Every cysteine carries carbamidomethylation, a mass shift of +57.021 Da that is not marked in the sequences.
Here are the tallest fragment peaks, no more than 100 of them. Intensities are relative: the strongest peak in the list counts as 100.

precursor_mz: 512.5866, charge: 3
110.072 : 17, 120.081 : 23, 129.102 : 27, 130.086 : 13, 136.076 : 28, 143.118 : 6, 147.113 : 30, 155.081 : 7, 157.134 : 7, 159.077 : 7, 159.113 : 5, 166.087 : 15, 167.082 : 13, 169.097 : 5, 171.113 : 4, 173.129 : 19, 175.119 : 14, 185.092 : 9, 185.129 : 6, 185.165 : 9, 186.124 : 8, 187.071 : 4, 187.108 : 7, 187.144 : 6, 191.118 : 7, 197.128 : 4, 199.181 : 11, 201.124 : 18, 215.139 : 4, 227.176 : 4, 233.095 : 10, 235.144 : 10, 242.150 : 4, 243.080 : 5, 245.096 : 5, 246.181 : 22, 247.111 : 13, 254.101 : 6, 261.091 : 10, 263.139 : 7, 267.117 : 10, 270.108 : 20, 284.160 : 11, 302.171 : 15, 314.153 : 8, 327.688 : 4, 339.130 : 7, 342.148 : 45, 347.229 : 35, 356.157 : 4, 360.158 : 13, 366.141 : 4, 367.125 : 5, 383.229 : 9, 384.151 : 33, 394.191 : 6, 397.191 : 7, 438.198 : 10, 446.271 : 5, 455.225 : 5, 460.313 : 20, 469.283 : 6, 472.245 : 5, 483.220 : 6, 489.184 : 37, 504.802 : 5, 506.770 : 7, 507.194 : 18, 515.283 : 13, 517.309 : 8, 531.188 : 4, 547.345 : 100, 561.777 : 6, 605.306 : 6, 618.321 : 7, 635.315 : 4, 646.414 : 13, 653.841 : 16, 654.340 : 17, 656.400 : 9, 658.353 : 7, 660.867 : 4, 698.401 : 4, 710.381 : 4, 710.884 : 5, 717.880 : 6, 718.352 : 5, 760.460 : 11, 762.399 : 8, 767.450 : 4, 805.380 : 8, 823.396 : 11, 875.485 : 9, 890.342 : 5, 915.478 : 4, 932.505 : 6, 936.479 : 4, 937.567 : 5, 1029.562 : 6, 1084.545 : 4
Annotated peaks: 147.11 (y1 +K) | 246.18 (y2 +V) | 347.23 (y3 +T) | 460.31 (y4 +I) | 547.35 (y5 +S) | 646.41 (y6 +V) | 760.46 (y7 +N) | 875.49 (y8 +D) | 932.51 (y9 +G) | 1029.56 (y10 +P) | 515.28 (y10^2) | 261.09 (b2 +EM) | 360.16 (b3 +V) | 507.19 (b4 +M(+15.99)) | 890.34 (b8) | 129.10 (y1-H2O) | 130.09 (y1-NH3) | 915.48 (y9-NH3) | 506.77 (y10-NH3^2) | 243.08 (b2-H2O) | 342.15 (b3-H2O) | 489.18 (b4-H2O) | 233.10 (a2) | 270.11 (internal-PGD) | 284.16 (internal-SIT-H2O) | 302.17 (internal-SIT) | 384.15 (internal-PGDN) | 483.22 (internal-PGDNV)
Best hit: EMVM(+15.99)PGDNVSITVK
Match probability: 99%
Modified residues: oxidation on M4; Precursor error: +0.6 ppm; Bonds covered: 12 of 13; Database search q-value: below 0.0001; Precursor neutral mass: 1534.738 Da; Stretches of unproven order: E1-M2

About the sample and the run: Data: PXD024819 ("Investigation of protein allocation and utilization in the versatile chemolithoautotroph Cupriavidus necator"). Biological source: Cupriavidus necator H16. Sample conditions: strain: H16 (DSM 428); genome: GCA_000009285.2; material: whole cells; setting: chemostat steady state; medium: minimal medium, ammonium limitation (fructose carbon source); dilution rate: 0.20 per hour. The protein sample was treated with trypsin for digestion. Mass spectrometer Q Exactive HF, fragmentation HCD.